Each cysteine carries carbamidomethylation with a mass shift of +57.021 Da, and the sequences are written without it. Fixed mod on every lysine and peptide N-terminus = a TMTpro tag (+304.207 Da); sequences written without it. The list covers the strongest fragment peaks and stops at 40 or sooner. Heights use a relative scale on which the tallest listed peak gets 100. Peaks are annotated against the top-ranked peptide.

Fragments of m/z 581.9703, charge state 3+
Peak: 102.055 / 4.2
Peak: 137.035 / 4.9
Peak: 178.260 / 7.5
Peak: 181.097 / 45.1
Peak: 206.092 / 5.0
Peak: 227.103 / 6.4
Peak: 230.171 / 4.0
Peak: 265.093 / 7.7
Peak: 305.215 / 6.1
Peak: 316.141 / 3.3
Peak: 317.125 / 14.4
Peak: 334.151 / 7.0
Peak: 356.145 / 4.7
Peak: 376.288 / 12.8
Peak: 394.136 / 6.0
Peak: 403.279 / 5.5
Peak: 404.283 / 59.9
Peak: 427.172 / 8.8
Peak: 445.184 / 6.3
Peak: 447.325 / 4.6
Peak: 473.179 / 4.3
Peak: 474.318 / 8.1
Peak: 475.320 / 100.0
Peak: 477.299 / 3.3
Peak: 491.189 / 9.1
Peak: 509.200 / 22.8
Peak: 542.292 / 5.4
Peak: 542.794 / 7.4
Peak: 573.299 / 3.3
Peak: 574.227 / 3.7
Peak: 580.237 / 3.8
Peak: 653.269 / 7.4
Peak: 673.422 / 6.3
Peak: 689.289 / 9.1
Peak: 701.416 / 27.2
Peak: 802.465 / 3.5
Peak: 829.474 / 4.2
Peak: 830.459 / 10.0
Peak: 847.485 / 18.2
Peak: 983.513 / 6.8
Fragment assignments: immonium E 102.055, intact tag 305.215, b2 477.299
Top hit: ATIMSLEDFEQR - 55% or PSHMTGGPADSARR - 10%
Another sequence also explains some of the peaks.

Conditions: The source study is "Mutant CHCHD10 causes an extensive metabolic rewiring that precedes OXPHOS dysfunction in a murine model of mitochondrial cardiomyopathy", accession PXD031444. Sample source (organism): Mus musculus. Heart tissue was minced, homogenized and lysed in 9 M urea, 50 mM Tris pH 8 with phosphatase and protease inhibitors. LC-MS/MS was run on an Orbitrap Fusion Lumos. Sample details: material: heart. Digestion: trypsin. Run on Orbitrap Fusion Lumos, fragmented with HCD.